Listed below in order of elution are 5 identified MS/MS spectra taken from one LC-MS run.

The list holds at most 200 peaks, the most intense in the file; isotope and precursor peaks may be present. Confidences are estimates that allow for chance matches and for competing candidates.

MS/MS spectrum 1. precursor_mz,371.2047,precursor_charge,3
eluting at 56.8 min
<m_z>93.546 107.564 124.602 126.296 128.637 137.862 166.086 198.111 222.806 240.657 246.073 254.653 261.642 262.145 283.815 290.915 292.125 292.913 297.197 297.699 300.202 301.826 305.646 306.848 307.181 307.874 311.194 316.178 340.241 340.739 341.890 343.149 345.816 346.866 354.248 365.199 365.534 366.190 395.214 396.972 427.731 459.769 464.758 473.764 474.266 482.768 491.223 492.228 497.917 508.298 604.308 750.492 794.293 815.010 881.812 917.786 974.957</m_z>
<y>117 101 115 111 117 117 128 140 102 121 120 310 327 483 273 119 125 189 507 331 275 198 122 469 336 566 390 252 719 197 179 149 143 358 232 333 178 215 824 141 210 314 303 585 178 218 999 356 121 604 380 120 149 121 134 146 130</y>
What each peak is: 166.086 y1+ +F, 491.223 y4+ +STH, 604.308 y5+ +I, 427.731 y7++ +HL, 395.214 b3+ +TRH, 198.111 b3++, 508.298 b4+ +L, 254.653 b4++, 311.194 b5++ +I, 473.764 b8++ +STH, 464.758 b8-H2O++, 365.199 p-H2O+++, 365.534 p-H2O+++ M+1, 474.266 b8++ M+1, 492.228 y4+ M+1
Assignment: TRHLISTHF [99%]
Calculated monoisotopic mass: 1110.5934 Da
Precursor mass error: -1.0 ppm
Cleavages seen: 5 of 8
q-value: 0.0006
Neutral mass: 1110.592 Da

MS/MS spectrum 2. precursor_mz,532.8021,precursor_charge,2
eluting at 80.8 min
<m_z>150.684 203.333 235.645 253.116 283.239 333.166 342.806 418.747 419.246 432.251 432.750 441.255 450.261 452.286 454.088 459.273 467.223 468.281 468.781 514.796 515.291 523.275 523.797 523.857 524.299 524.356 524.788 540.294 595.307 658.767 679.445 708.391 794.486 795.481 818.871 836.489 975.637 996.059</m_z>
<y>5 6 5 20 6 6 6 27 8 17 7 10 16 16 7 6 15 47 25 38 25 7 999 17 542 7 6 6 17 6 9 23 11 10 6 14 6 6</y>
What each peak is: 253.116 y2+ +SF, 595.307 y5+ +KVD, 708.391 y6+ +L, 836.489 y7+ +K, 418.747 y7++, 468.281 y8++ +V, 450.261 b8++, 459.273 y8-H2O++, 452.286 b4-H2O+, 679.445 b6-H2O+, 441.255 b8-H2O++, 523.797 p-H2O++, 419.246 y7++ M+1, 468.781 y8++ M+1, 524.299 p-H2O++ M+1
Assignment: EVKLKVDSF [99%]
Calculated monoisotopic mass: 1063.5914 Da
Precursor mass error: -1.6 ppm
Cleavages seen: 6 of 8
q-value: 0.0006
Neutral mass: 1063.590 Da

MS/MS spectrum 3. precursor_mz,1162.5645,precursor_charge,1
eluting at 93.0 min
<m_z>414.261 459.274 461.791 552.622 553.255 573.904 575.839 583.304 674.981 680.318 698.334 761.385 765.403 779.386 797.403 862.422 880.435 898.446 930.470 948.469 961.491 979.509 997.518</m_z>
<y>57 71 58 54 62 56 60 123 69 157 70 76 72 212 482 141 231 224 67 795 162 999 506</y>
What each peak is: 948.469 y9+, 698.334 b7+, 797.403 b8+ +V, 898.446 b9+ +T, 997.518 b10+ +V, 680.318 b7-H2O+, 779.386 b8-H2O+, 880.435 b9-H2O+, 979.509 b10-H2O+, 583.304 internal-PDGTLV
Assignment: DVPDGTLVTVM[Oxidation] [99%]
Calculated monoisotopic mass: 1161.5587 Da
Precursor mass error: -1.3 ppm
Cleavages seen: 5 of 10
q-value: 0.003
Neutral mass: 1161.557 Da

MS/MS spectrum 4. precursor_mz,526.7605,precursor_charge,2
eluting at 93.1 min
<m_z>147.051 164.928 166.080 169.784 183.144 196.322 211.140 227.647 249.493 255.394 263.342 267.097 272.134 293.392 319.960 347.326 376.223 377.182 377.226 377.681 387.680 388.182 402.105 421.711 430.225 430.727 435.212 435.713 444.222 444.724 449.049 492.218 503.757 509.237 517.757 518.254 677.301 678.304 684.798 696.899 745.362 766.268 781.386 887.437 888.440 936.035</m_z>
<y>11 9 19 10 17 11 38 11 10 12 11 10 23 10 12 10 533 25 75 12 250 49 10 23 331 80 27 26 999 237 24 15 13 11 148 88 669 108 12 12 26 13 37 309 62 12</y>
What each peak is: 376.223 y3+ +PLF, 781.386 y7+, 272.134 b2+ +DR, 492.218 b4+ +YG, 677.301 b6+ +GQ, 387.680 b7++ +P, 887.437 b8+ +L, 444.222 b8++, 517.757 p-H2O++, 377.226 y3+ M+1, 388.182 b7++ M+1, 444.724 b8++ M+1, 518.254 p-H2O++ M+1, 678.304 b6+ M+1, 888.440 b8+ M+1
Assignment: DRYGGQPLF [99%]
Calculated monoisotopic mass: 1051.5087 Da
Precursor mass error: -2.1 ppm
Cleavages seen: 5 of 8
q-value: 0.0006
Neutral mass: 1051.506 Da

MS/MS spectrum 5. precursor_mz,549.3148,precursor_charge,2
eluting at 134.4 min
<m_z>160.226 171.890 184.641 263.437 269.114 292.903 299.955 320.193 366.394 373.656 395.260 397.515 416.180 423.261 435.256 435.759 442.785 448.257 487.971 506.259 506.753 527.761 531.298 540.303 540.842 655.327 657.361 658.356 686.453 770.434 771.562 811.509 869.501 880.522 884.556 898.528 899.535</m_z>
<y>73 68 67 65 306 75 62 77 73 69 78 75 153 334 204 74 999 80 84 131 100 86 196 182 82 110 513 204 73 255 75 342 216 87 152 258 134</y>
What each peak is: 269.114 y2+ +SY, 416.180 y3+ +F, 657.361 y5+ +KI, 770.434 y6+ +L, 869.501 y7+ +V, 435.256 y7++, 423.261 b4-H2O+, 811.509 b7-H2O+, 898.528 b8-H2O+, 540.303 p-H2O++, 435.759 y7++ M+1, 899.535 b8-H2O+ M+1
Assignment: EVVLKIFSY [99%]
Calculated monoisotopic mass: 1096.6168 Da
Precursor mass error: -1.6 ppm
Cleavages seen: 5 of 8
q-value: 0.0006
Neutral mass: 1096.615 Da

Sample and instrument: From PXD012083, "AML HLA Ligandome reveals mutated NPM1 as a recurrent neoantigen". The biological source of the sample is Homo sapiens. Sample conditions: material: peripheral blood mononuclear cells; clinical group: acute myeloid leukemia; extract: HLA-bound peptides (immunoprecipitation). No digest: the peptides were measured without adding a protease. Ions fragmented via CID.